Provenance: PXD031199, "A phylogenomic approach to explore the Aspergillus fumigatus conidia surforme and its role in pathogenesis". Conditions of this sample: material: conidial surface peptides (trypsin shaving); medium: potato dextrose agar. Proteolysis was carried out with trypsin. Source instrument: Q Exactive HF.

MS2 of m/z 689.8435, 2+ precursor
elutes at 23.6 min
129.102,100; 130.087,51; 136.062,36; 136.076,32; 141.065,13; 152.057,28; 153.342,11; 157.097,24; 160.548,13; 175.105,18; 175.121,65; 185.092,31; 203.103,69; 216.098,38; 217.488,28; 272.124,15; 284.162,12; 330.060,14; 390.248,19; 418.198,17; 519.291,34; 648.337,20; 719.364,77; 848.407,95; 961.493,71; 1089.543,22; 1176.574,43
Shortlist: {"TTSQLEAEESKR": "99%"}
Modifications: none
Monoisotopic mass: 1377.6736 Da
Cleavages seen: 9 of 11
Observed mass: 1377.672 Da
Ion assignments:
ion	m/z
a2	175.105
y1	175.121
b2-18	185.092
b2	203.103
int. SQ	216.098
b3-18	272.124
y3	390.248
b4	418.198
y4	519.291
y5	648.337
y6	719.364
y7	848.407
y8	961.493
y9	1089.543
y10	1176.574